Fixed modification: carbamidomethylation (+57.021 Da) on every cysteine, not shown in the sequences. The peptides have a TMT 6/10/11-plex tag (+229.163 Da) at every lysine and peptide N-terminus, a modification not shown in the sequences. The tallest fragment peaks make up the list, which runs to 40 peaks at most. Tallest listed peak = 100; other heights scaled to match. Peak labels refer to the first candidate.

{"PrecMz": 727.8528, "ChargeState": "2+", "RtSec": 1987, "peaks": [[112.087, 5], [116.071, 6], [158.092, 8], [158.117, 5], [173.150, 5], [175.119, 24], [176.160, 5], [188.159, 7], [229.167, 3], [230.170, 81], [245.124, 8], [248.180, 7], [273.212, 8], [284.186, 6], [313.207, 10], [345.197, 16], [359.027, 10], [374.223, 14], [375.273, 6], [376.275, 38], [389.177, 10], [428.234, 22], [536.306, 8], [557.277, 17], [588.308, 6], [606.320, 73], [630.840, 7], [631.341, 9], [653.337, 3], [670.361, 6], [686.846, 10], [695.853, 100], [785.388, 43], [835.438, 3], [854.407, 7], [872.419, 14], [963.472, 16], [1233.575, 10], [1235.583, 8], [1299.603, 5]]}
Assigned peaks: 175.119: y1 +R, 606.320: y6, 963.472: y9 +EID, 158.092: y1-17, 245.124: y2-17, 389.177: y4-17, 588.308: y6-18, 428.234: b2-64, 557.277: b3-64, 670.361: b4-64, 785.388: b5-64, 872.419: b6-64, 695.853: p-64^2, 112.087: imm R-17, 230.170: whole tag
Plausible peptides:
- M(ox)DEIDSIGSSR, 75%
- anything else, 25%
Precursor neutral mass: 1453.691 Da

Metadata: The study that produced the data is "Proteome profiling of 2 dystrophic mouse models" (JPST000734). Sampled organism(s): Mus musculus. Conditions of this sample: strain: C57BL/6 background; material: tibialis anterior muscle; health: mixed: healthy and Duchenne muscular dystrophy models; time: 16 weeks of age; multiplexed genotypes: wild type, mdx, mdx52 (3 mice each); fraction: IEF fraction 12. The peptides come from proteins digested with trypsin. For these measurements the instrument was Q Exactive and fragmentation was done by HCD.